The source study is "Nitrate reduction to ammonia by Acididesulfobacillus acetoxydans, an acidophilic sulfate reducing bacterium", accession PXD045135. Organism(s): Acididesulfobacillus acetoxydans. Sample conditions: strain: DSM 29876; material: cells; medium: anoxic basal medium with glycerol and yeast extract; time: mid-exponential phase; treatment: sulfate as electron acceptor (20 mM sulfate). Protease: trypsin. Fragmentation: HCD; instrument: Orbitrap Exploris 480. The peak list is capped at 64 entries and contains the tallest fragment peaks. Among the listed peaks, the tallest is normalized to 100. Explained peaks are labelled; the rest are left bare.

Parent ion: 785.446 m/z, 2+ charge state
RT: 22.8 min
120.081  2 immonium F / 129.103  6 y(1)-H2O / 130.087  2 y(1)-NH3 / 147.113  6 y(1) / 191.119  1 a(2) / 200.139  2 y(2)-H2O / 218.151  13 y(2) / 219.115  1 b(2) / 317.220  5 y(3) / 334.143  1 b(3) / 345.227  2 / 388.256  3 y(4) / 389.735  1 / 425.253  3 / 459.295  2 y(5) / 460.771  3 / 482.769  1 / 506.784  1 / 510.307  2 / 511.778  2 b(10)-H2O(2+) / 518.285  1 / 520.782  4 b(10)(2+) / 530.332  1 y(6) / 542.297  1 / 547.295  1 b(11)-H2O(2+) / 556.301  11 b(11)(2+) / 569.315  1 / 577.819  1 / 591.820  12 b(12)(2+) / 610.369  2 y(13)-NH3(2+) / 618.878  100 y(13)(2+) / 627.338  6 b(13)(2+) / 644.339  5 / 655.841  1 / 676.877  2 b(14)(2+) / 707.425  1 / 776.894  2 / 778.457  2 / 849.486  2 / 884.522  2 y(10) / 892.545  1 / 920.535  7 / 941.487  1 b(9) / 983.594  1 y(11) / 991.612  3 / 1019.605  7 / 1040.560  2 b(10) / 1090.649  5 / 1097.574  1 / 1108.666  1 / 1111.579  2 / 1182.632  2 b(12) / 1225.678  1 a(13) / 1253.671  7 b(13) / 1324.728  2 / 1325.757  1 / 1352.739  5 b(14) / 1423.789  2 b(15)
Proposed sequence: AFDPRVGPTVAAAVAK (very strong)
Elemental formula: C71H116N20O20 | Theoretical neutral mass: 1568.8675 Da | Matched intensity: 77% | Bonds covered: 11 of 15 | Neutral mass: 1568.877 Da | Stretches of unproven order: A1-F2, P4-R5, G7-T9